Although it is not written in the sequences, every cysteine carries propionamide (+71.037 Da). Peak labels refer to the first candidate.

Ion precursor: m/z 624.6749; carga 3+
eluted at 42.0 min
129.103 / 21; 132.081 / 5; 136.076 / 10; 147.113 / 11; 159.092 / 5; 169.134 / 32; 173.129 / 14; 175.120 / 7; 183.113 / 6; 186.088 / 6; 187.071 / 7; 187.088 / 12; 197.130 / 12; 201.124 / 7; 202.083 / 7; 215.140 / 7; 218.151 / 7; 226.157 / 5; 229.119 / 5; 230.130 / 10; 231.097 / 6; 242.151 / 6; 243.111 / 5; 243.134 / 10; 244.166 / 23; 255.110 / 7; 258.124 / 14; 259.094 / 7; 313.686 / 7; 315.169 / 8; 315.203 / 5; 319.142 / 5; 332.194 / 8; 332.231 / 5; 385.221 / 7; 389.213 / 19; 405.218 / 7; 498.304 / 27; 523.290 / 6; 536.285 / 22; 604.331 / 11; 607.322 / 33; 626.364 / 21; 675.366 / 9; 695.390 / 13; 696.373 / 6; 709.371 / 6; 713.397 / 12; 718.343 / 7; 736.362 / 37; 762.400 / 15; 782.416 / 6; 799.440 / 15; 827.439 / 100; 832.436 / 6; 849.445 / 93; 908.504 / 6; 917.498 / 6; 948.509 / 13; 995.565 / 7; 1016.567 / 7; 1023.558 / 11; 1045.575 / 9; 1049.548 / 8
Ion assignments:
y1 +K 147.113
y2 +A 218.151
y3 +N 332.194
y4 +G 389.213
y5 +F 536.285
y6 +A 607.322
y7 +E 736.362
y8 +L 849.445
y9 +V 948.509
y10 +P 1045.575
y10^2 523.290
b3 +DRL 385.221
b4 +L 498.304
b5 +Q 626.364
b5^2 313.686
b6 +S 713.397
b7 +N 827.439
b9 +PV 1023.558
y1-H2O 129.103
y2-NH3 201.124
y3-NH3 315.169
b2-NH3 255.110
b6-H2O 695.390
b6-NH3 696.373
b7-H2O^2 405.218
b14-NH3^2 762.400
a7 799.440
a9 995.565
internal PV-CO 169.134
internal NA 186.088
internal PV 197.130
internal SN 202.083
internal LE-CO 215.140
internal LQ 242.151
internal GNA 243.111
internal LE 243.134
internal FGN 319.142
Match: DRLLQSNPVLEAFGNAK
Conf.: 99%
Alternatives: none close
Elemental formula: C82H134N24O26; Precursor error: +6.8 ppm; Backbone bonds with an ion: 14 of 16; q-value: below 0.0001; Source protein: Unconventional myosin-Ic (MYO1C, O00159); Residues: 172-188; Precursor neutral mass: 1871.003 Da; Residues the ladder does not order: D1-L3

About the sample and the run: Sample from Homo sapiens. Conditions of this sample: material: primary hepatic stellate cells; treatment: vehicle (PBS); time: 1 h; extract: anti-His tag co-immunoprecipitation. The enzyme used for digestion was trypsin. Tandem mass spectra were obtained on Orbitrap Fusion by means of HCD fragmentation.